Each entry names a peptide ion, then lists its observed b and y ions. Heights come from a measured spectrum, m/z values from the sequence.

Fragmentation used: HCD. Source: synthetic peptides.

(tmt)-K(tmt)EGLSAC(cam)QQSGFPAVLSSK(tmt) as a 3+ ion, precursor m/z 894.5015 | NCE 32
358.739	3	b2++
376.276	13	y1
387.250	1	b3++
443.792	3	b4++
463.308	21	y2
465.795	20	y7++
487.308	5	b5++
522.826	5	b6++
539.329	4	y8++
550.340	48	y3
587.428	4	b1
602.842	14	b7++
611.356	5	y10++
663.424	48	y4
666.871	29	b8++
675.385	13	y11++
716.471	4	b2
730.900	46	b9++
762.492	21	y5
773.492	2	b3
774.416	27	b10++
802.927	61	b11++
833.529	13	y6
854.948	3	y14++
876.461	74	b12++
886.576	4	b4
924.988	3	b13++
930.582	100	y7
960.506	12	b14++
973.608	4	b5
1010.040	6	b15++
1044.645	5	b6
1066.582	2	b16++
1077.651	6	y8
1134.672	10	y9
1204.676	2	b7
1221.704	10	y10
1332.735	4	b8
1349.763	2	y11
1460.793	2	b9
1604.847	1	b11
1751.915	2	b12

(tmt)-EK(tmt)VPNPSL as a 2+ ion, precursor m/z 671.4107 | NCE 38
219.134	6	y2
316.187	38	y3
359.213	2	b1
430.230	2	y4
456.800	7	b4++
513.821	100	b5++
527.282	9	y5
562.347	12	b6++
605.863	29	b7++
716.471	7	b2
815.539	16	b3
1026.635	14	b5

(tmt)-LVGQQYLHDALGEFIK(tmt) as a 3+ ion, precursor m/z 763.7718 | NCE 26
343.254	4	b1
376.276	33	y1
442.323	4	b2
489.360	24	y2
499.344	1	b3
584.837	33	b8++
627.403	3	b4
629.853	32	y9++
636.428	32	y3
642.351	70	b9++
677.869	100	b10++
686.395	5	y10++
734.411	93	b11++
755.461	15	b5
762.922	30	b12++
765.471	19	y4
767.927	2	y11++
822.492	89	y5
827.444	51	b13++
900.978	28	b14++
918.525	16	b6
924.496	2	y14++
935.576	28	y6
957.520	19	b15++
974.031	4	y15++
1006.613	22	y7
1031.609	28	b7
1121.640	23	y8
1168.668	2	b8
1258.699	10	y9
1371.783	2	y10